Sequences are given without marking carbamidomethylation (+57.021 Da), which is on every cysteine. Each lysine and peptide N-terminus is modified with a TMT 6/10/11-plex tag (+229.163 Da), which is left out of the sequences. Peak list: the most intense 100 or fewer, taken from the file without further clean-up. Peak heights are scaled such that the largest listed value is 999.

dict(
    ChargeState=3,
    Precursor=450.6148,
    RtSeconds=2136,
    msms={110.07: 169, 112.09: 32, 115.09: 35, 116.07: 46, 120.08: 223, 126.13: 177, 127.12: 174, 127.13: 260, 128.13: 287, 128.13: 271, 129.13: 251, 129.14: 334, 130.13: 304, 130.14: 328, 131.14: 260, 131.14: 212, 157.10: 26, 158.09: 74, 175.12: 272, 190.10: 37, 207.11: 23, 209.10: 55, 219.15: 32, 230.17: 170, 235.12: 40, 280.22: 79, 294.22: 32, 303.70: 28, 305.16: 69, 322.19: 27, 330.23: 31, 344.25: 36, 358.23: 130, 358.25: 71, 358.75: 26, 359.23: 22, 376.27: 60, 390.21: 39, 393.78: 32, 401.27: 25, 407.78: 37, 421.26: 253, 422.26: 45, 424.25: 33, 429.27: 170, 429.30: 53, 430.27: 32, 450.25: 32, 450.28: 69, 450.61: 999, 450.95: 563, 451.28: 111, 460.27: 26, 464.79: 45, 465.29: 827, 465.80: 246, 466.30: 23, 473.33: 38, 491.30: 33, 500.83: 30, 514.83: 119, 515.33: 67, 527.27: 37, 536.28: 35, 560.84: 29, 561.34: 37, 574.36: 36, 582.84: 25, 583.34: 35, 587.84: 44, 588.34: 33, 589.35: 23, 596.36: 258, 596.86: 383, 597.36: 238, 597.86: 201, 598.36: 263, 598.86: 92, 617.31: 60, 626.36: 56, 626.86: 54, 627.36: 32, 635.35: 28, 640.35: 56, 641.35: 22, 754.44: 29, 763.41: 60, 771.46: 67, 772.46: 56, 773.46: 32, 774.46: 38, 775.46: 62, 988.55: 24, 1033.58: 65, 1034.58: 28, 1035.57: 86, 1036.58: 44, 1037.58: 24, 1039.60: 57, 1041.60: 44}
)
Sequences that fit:
1) KQVDVFR 99%
Molecular formula: C56[13C]8H106N14[15N]2O15
Calculated mass: 1348.8233 Da
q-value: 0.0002
From protein: Proteasome activator complex subunit 2 (Psme2, P97372)
Protein positions: 15-21
Species: Mus musculus
Order taken from the database: none
Explained peaks: 112.09 is immonium R-NH3, 120.08 is immonium F, 126.13 is reporter ion, 127.12 is reporter ion, 127.13 is reporter ion, 128.13 is reporter ion, 128.13 is reporter ion, 129.13 is reporter ion, 129.14 is reporter ion, 130.13 is reporter ion, 130.14 is reporter ion, 131.14 is reporter ion, 131.14 is reporter ion, 158.09 is y1-NH3, 175.12 is y1, 230.17 is whole tag, 294.22 is b1²⁺, 305.16 is y2-NH3, 322.19 is y2, 358.25 is b2²⁺, 358.75 is b2²⁺ iso1, 407.78 is b3²⁺, 421.26 is y3, 422.26 is y3 iso1, 450.61 is precursor³⁺, 450.95 is precursor³⁺ iso1, 451.28 is precursor³⁺ iso2, 465.29 is b4²⁺, 465.80 is b4²⁺ iso1, 466.30 is b4²⁺ iso2, 514.83 is b5²⁺, 515.33 is b5²⁺ iso1, 536.28 is y4, 635.35 is y5, 763.41 is y6
Looks chimeric with: QAPAPTAHAALPHLLHASGR/5 at m/z 449.86, with 390.21 is y4, 429.27 is b2, 527.27 is y5, 597.36 is b4, 640.35 is y6

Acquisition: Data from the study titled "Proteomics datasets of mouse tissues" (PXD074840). Organism: Mus musculus. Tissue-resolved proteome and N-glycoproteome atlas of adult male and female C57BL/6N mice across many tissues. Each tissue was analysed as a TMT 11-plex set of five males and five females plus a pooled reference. Sample conditions: strain: C57BL/6N; sex: male and female mixed in TMT set. Digestion was done with trypsin. Instrument used: Orbitrap Exploris 240. Fragmentation used: HCD.